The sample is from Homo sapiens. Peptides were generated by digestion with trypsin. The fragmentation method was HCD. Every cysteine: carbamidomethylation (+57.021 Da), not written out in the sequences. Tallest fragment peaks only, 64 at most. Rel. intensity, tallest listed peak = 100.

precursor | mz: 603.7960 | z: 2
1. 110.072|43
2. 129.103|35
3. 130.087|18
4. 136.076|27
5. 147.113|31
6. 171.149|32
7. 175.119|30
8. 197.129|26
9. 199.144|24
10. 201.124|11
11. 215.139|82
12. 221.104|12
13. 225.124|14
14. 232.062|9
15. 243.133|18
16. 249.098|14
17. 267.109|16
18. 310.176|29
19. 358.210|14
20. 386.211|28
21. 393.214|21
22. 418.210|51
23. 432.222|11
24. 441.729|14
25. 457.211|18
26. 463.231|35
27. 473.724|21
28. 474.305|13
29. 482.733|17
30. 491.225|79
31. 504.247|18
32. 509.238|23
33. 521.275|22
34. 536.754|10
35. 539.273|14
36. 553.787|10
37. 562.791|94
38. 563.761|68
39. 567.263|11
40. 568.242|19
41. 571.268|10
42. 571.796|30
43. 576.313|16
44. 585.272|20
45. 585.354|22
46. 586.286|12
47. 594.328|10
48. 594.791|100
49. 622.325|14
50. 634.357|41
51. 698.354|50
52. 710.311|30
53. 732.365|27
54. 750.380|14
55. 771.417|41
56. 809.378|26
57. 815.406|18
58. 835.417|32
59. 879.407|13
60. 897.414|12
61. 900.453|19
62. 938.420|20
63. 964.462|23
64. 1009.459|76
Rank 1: ELEHLQM[Oxidation]YK
Confidence: secure, 99%
Modified residues: oxidation on M7 | Molecular formula: C53H83N13O17S | Theoretical neutral mass: 1205.5751 Da | Backbone bonds with an ion: 8 of 8
Marked peaks:
* 110.072 = imm H
* 129.103 = y1-H2O
* 130.087 = y1-NH3
* 136.076 = imm Y
* 147.113 = y1
* 215.139 = a2
* 225.124 = b2-H2O
* 243.133 = b2
* 249.098 = EH-H2O internal
* 267.109 = EH internal
* 310.176 = y2
* 386.211 = y6-CH4SO 2+
* 393.214 = y3-CH4SO
* 418.210 = y6 2+
* 457.211 = y3
* 473.724 = y7-H2O 2+
* 482.733 = y7 2+
* 491.225 = b4-H2O
* 509.238 = b4
* 521.275 = y4-CH4SO
* 539.273 = y8 2+
* 567.263 = y4-H2O
* 568.242 = y4-NH3
* 571.796 = precursor-CH4SO 2+
* 585.272 = y4
* 594.328 = a5
* 594.791 = precursor-H2O 2+
* 622.325 = b5
* 634.357 = y5-CH4SO
* 698.354 = y5
* 732.365 = b6-H2O
* 750.380 = b6
* 771.417 = y6-CH4SO
* 835.417 = y6
* 879.407 = b7-H2O
* 897.414 = b7
* 900.453 = y7-CH4SO
* 964.462 = y7